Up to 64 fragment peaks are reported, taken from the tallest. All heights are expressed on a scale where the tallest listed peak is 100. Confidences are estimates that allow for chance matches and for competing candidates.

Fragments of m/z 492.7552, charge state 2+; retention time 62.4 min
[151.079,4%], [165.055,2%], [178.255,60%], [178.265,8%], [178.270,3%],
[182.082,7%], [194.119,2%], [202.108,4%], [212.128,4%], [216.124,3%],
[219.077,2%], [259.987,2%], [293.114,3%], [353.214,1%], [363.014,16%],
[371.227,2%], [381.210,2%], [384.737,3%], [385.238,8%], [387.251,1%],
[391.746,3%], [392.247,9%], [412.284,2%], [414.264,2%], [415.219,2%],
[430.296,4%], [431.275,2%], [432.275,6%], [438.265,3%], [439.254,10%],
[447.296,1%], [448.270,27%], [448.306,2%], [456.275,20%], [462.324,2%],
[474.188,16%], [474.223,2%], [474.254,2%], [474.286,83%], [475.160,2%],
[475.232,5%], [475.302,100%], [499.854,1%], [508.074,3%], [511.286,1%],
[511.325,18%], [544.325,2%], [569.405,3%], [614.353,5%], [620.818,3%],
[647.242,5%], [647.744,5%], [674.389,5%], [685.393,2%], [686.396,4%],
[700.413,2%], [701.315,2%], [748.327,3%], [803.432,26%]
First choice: AVLGGIYEY
Match confidence: toss-up
Could also be: VLAGGLYEY (long shot)
Another sequence also explains some of the peaks.
Precursor neutral mass: 983.496 Da
Annotation, taking the likeliest candidate:
[151.079,4%] "unknown", [165.055,2%] "unknown", [178.255,60%] "unknown", [178.265,8%] "unknown", [178.270,3%] "unknown",
[182.082,7%] "y1", [194.119,2%] "unknown", [202.108,4%] "unknown", [212.128,4%] "unknown", [216.124,3%] "unknown",
[219.077,2%] "unknown", [259.987,2%] "unknown", [293.114,3%] "y2-H2O", [353.214,1%] "unknown", [363.014,16%] "unknown",
[371.227,2%] "unknown", [381.210,2%] "unknown", [384.737,3%] "unknown", [385.238,8%] "unknown", [387.251,1%] "unknown",
[391.746,3%] "unknown", [392.247,9%] "unknown", [412.284,2%] "unknown", [414.264,2%] "unknown", [415.219,2%] "unknown",
[430.296,4%] "unknown", [431.275,2%] "unknown", [432.275,6%] "unknown", [438.265,3%] "unknown", [439.254,10%] "unknown",
[447.296,1%] "unknown", [448.270,27%] "unknown", [448.306,2%] "unknown", [456.275,20%] "unknown", [462.324,2%] "unknown",
[474.188,16%] "y3", [474.223,2%] "unknown", [474.254,2%] "unknown", [474.286,83%] "unknown", [475.160,2%] "unknown",
[475.232,5%] "unknown", [475.302,100%] "unknown", [499.854,1%] "unknown", [508.074,3%] "unknown", [511.286,1%] "unknown",
[511.325,18%] "b6", [544.325,2%] "unknown", [569.405,3%] "unknown", [614.353,5%] "unknown", [620.818,3%] "unknown",
[647.242,5%] "unknown", [647.744,5%] "unknown", [674.389,5%] "b7", [685.393,2%] "unknown", [686.396,4%] "unknown",
[700.413,2%] "unknown", [701.315,2%] "y6", [748.327,3%] "unknown", [803.432,26%] "b8"

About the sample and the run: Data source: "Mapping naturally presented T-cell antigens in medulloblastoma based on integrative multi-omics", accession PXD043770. Sample source (organism): Homo sapiens. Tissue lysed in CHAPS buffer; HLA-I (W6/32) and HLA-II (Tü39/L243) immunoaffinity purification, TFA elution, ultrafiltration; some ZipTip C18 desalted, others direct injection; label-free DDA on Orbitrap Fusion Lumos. Experimental condition: material: brain tumor tissue; clinical group: medulloblastoma; extract: HLA class I immunoprecipitation (W6/32). Undigested sample; no protease applied. The fragmentation method was CID, and the measurements were made on Orbitrap Fusion Lumos.